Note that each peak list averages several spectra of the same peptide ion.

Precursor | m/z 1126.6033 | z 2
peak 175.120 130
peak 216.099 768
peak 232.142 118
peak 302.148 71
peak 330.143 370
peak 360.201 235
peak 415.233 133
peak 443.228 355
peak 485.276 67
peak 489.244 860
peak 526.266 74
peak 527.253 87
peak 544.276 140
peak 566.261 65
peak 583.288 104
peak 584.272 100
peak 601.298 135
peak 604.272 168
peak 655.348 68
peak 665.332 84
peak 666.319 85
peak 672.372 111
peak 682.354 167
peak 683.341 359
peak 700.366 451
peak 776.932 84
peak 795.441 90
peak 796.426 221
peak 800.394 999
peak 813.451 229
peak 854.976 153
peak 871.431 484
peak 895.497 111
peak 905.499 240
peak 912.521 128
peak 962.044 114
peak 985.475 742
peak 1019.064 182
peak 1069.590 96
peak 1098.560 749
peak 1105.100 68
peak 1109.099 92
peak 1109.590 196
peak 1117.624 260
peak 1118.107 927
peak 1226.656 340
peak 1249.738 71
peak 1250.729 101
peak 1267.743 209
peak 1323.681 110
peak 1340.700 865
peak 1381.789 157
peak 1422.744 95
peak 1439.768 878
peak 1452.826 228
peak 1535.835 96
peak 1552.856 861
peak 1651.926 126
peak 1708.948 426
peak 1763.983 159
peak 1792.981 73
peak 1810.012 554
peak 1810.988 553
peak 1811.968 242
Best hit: NTNITGVIVNKLNAPVDEQGR
Probability: 99%
Alternative assignments: -
Elemental formula: C95H162N30O33 | Monoisotopic mass: 2251.1921 Da | From protein: Phosphate acetyltransferase (pta, P0A9M8) | Protein's organism: Escherichia coli | Stretches of unproven order: P15-V16
Ions assigned: y7 (800.394), parent-NH3²⁺ (1118.107), y13 (1439.768), y12 (1340.700), y14 (1552.856), y4 (489.244), b2 (216.099), y10 (1098.560), y9 (985.475), y8 (871.431), b7 (700.366), y16 (1708.948), b3 (330.143), b7-NH3 (683.341), b4 (443.228), y11 (1226.656), y17²⁺ (905.499), y3 (360.201), b8 (813.451), b14 (1452.826), b8-NH3 (796.426), b12 (1267.743), y19²⁺ (1019.064), y5 (604.272), b7-H2O (682.354), b17 (1763.983), b13 (1381.789), y16²⁺ (854.976), b5 (544.276), b6 (601.298), a4 (415.233), y1 (175.120), b9 (912.521), y15 (1651.926), y2 (232.142), y18²⁺ (962.044), a7 (672.372), b9-NH3 (895.497), y12-NH3 (1323.681), b6-H2O (583.288), b12-NH3 (1250.729), b6-NH3 (584.272), y20²⁺ (1069.590), y14-NH3 (1535.835), y13-NH3 (1422.744), b8-H2O (795.441), b5-NH3 (527.253), y14²⁺ (776.932), b5-H2O (526.266), y17-NH3 (1792.981), a3 (302.148), b12-H2O (1249.738)

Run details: Organism(s): Escherichia coli. The spectra were recorded with HCD fragmentation.